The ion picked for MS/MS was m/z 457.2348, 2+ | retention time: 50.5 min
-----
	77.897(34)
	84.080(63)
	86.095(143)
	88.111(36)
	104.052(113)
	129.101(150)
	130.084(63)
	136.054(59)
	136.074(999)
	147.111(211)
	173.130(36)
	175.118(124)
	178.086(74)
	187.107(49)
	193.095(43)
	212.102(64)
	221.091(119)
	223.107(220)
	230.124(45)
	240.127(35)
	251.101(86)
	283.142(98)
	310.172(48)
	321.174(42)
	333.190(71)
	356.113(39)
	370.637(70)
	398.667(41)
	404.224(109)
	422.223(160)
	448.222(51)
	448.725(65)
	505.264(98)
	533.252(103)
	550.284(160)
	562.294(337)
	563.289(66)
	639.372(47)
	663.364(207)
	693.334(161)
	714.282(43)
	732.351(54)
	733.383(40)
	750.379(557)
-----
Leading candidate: YSIQTSSK 0.99
Mods: none
Elemental formula: C39H64N10O15
Calculated mass: 912.4553 Da
Share of listed intensity explained: 49%
Cleavages seen: 5 of 7
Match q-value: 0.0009
Observed mass: 912.455 Da
Order not shown by the fragments: Y1-S2
Fragment matches: 147.111 = y1 | 321.174 = y3 | 422.223 = y4 | 550.284 = y5 | 663.364 = y6 | 251.101 = b2 | 129.101 = y1-18 | 130.084 = y1-17 | 533.252 = y5-17 | 223.107 = a2 | 448.725 = p-17^2 | 84.080 = Imm-K-17 | 86.095 = Imm-L/I | 136.074 = Imm-Y

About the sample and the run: The sample: organism: Saccharomyces cerevisiae. The digest was prepared with trypsin. Spectra were acquired by HCD fragmentation.